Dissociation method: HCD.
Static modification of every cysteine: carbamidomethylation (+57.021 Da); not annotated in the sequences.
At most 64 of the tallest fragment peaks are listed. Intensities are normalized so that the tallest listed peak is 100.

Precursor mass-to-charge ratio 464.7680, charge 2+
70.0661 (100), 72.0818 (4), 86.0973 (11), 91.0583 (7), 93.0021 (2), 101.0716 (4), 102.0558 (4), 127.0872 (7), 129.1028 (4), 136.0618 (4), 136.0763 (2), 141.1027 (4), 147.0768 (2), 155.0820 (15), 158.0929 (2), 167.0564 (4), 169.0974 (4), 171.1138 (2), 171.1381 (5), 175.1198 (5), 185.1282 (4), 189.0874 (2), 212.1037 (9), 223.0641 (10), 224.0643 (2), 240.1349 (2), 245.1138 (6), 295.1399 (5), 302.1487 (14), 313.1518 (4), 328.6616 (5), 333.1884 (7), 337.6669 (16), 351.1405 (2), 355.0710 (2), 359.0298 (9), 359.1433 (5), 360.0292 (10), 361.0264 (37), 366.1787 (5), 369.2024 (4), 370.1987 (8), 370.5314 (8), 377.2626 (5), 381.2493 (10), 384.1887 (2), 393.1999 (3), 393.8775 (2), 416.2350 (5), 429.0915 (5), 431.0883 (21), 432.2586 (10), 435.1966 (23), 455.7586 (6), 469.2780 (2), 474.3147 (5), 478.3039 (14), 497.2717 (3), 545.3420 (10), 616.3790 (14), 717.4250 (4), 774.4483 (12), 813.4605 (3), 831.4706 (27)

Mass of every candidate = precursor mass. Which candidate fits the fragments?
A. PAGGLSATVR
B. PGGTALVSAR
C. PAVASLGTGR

B; PGGTALVSAR. b and y ions that find a matching peak: 4 for A, 14 for B and 5 for C.

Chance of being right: 99%
Peaks accounted for: 175.12 = y1 | 333.19 = y3 | 432.26 = y4 | 545.34 = y5 | 616.38 = y6 | 717.43 = y7 | 774.45 = y8 | 831.47 = y9 | 416.24 = y9 2+ | 155.08 = b2 | 212.10 = b3 | 313.15 = b4 | 384.19 = b5 | 497.27 = b6 | 158.09 = y1-NH3 | 813.46 = y9-H2O | 295.14 = b4-H2O | 366.18 = b5-H2O | 127.09 = a2 | 469.28 = a6 | 455.76 = precursor-H2O 2+ | 185.13 = int(AL) | 70.07 = imm(P) | 72.08 = imm(V) | 86.10 = imm(L/I)